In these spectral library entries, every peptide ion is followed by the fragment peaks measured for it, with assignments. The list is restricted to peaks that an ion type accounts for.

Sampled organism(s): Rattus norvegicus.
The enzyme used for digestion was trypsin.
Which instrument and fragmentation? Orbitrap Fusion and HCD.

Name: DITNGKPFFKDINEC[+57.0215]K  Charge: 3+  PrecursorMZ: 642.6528
[
120.081 103 = immonium F
129.102 233 = y1-H2O+
130.086 39 = y1-NH3+
147.113 93 = y1+
186.123 114 = internal-GK
201.123 999 = a2+
215.139 48 = internal-IT
216.099 39 = internal-TN
229.118 422 = b2+
307.144 78 = y2+
330.167 54 = b3+
566.619 52 = y14+++
649.321 109 = y10++
649.816 126 = y10++ 13C
663.315 66 = y5+
741.881 89 = y12++
742.376 95 = y12++ 13C
778.334 115 = y6+
798.894 108 = y13++
840.913 64 = y14-NH3++
849.418 199 = y14++
849.918 242 = y14++ 13C
906.428 59 = y7+
1280.607 52 = y10-NH3+
1297.619 205 = y10+
]
Certainty: very strong, 99%

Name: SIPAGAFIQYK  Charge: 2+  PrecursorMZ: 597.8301
[
120.081 86 = immonium F
129.102 102 = y1-H2O+
136.076 74 = immonium Y
141.102 312 = internal-PA-CO
147.113 77 = y1+
169.097 315 = internal-PA
173.128 539 = a2+
183.113 44 = b2-H2O+
201.123 325 = b2+
226.119 74 = internal-PAG
297.155 95 = internal-PAGA
310.177 62 = y2+
438.232 58 = y3+
444.225 89 = internal-PAGAF
497.771 999 = y9++
551.319 61 = y4+
698.392 117 = y5+
769.421 57 = y6+
809.422 54 = y7-NH3+
826.445 631 = y7+
897.483 500 = y8+
994.533 367 = y9+
]
Certainty: very strong, 99%